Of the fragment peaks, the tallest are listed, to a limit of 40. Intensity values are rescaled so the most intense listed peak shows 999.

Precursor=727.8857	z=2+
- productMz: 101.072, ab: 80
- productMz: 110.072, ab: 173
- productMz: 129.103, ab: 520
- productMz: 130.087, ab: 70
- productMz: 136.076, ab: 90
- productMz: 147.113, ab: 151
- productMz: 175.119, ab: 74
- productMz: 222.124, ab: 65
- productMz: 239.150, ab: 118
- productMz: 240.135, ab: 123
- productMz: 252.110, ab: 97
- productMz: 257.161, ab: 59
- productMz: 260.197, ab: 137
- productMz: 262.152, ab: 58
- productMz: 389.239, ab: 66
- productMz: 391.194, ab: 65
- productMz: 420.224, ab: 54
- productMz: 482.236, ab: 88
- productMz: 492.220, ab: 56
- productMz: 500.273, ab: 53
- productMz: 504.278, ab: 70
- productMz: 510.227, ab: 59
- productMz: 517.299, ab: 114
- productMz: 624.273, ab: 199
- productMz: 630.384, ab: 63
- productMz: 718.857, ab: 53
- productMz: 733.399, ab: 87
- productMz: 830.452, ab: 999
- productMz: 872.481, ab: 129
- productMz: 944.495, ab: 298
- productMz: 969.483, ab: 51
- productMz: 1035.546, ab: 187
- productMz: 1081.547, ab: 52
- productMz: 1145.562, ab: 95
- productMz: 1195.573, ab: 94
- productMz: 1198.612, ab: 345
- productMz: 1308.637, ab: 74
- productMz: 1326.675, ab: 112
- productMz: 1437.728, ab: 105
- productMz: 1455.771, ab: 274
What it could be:
  KQYYNQIQELK (0.99)
Chemical formula: C66H103N17O20; Calculated mass: 1453.7565 Da; Intensity explained: 45%; Source protein: Kinesin-like protein (Tb10.61.1750, Q388B7)
Peak assignments: [(101.07, "Q immonium"), (129.10, "y_1-H2O"), (130.09, "y_1-NH3"), (136.08, "Y immonium"), (147.11, "y_1"), (239.15, "b_2-H2O"), (240.14, "b_2-NH3"), (257.16, "b_2"), (260.20, "y_2"), (389.24, "y_3"), (420.22, "b_3"), (500.27, "y_4-NH3"), (517.30, "y_4"), (630.38, "y_5"), (872.48, "y_7"), (1035.55, "y_8"), (1195.57, "b_9"), (1198.61, "y_9"), (1326.68, "y_10")]

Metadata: The sample derives from Trypanosoma brucei. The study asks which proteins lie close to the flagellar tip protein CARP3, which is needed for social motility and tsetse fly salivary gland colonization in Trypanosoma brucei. The digestion used trypsin. The spectra were recorded on Q Exactive. Processing: isotope clusters collapsed and converted to charge 1; other peaks left as measured.